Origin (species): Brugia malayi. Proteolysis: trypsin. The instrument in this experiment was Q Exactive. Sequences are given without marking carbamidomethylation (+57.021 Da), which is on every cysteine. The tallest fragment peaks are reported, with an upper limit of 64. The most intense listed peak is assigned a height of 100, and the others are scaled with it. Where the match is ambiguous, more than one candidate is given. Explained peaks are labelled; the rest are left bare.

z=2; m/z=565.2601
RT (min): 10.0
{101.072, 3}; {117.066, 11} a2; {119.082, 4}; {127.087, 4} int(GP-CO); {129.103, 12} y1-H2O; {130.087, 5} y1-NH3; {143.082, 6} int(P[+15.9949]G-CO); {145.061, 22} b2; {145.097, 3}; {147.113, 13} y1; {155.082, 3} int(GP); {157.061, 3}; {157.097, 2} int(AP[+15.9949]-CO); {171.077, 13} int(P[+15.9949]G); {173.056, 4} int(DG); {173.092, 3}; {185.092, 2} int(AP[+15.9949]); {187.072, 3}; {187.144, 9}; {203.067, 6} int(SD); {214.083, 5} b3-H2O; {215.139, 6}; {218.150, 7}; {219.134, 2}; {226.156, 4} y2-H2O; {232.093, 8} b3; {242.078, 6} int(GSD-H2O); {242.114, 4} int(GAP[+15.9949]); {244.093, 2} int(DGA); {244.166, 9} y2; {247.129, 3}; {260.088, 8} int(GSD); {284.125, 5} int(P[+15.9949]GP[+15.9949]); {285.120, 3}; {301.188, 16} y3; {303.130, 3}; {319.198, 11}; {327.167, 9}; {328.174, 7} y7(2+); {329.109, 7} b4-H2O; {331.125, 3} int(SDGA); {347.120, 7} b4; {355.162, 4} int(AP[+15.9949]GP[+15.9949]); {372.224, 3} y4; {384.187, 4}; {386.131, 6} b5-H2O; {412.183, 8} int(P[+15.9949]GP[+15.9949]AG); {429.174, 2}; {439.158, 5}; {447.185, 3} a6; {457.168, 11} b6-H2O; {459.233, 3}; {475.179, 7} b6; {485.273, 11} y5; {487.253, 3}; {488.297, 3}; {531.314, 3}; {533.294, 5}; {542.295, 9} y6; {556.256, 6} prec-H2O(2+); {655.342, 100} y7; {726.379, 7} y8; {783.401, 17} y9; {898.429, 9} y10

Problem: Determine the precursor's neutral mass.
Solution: Using (m/z − 1.00728) × 2, the mass is 1128.506 Da.

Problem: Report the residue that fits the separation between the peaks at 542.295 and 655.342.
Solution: Peak-to-peak difference 113.047; matches proline (P) with oxidation, residue mass 113.048.

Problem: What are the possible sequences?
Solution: SGSDGAP[+15.9949]GP[+15.9949]AGPK (0.90)

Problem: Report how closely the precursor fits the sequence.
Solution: Error +0.8 ppm vs. calculated m/z 565.2596.

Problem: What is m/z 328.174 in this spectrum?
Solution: The peak at m/z 328.174 is y7(2+): the last 7 residues (PGPAGPK), charge 2+.

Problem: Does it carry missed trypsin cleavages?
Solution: No.

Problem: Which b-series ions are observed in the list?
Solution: b2, b3, b4 and b6.